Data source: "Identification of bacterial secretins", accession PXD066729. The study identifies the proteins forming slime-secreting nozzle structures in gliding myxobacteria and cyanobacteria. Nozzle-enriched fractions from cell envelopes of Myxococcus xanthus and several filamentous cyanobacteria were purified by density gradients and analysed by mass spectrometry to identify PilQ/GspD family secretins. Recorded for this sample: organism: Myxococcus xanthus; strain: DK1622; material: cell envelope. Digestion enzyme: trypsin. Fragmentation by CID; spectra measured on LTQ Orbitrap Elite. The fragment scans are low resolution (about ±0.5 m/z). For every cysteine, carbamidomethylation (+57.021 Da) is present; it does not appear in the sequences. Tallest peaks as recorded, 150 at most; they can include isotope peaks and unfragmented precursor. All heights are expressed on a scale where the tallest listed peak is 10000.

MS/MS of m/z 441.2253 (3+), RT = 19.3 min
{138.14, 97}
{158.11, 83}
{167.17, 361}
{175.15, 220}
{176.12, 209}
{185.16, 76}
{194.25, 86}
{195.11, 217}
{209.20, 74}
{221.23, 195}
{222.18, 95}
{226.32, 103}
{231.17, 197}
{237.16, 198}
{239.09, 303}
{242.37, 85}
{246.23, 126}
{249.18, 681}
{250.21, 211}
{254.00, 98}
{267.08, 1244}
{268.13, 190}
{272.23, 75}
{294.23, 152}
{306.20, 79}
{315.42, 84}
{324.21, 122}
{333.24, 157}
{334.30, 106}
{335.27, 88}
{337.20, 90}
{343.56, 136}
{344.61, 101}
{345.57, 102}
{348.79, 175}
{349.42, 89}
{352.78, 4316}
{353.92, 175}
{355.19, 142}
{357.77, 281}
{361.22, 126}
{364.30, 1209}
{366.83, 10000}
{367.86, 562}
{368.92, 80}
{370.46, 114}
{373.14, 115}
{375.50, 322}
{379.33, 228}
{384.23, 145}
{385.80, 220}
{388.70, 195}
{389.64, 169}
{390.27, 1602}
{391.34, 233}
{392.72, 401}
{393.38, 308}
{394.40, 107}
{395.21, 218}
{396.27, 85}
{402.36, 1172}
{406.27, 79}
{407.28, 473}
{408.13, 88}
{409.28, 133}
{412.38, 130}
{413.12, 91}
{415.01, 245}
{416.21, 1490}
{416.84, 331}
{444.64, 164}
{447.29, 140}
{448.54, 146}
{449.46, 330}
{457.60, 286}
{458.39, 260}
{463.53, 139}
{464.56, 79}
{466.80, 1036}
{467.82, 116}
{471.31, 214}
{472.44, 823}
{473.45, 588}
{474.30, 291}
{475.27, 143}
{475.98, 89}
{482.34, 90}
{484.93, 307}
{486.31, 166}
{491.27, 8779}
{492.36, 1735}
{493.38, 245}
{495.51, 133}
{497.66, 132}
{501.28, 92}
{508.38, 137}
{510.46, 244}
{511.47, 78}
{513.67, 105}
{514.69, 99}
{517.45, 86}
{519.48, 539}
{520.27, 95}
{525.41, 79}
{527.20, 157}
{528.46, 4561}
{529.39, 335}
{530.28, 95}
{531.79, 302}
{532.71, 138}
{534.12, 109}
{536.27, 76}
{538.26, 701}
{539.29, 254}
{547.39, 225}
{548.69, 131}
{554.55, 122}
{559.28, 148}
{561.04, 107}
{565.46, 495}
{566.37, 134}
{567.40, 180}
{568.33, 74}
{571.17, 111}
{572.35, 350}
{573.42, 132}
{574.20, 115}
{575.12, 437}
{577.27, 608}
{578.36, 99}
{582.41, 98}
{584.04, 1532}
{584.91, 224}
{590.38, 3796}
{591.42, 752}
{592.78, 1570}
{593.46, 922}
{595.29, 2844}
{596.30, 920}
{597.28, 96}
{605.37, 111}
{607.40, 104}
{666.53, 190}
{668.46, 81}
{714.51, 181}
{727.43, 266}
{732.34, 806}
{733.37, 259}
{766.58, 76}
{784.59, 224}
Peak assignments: 175.15 y1, 239.09 a2, 267.08 b2, 352.78 y11 3+, 364.30 y7 2+, 366.83 b7 2+, 390.27 y4, 391.34 y4 M+1, 392.72 y8 2+, 416.21 b8 2+, 466.80 b9 2+, 484.93 y10 2+, 491.27 y5, 492.36 y5 M+1, 528.46 y11 2+, 538.26 b5, 539.29 b5 M+1, 577.27 b6-H2O, 578.36 b6-H2O M+1, 584.04 y12-H2O 2+, 590.38 y6, 591.42 y6 M+1, 592.78 y12 2+, 595.29 b6, 596.30 b6 M+1, 727.43 y7, 732.34 b7, 733.37 b7 M+1
Best candidate: HESALGHVTGSAR [very strong, 99%]
Modifications: none; Theoretical neutral mass: 1320.6535 Da; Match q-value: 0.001; Order taken from the database: A4-L5, G10-A12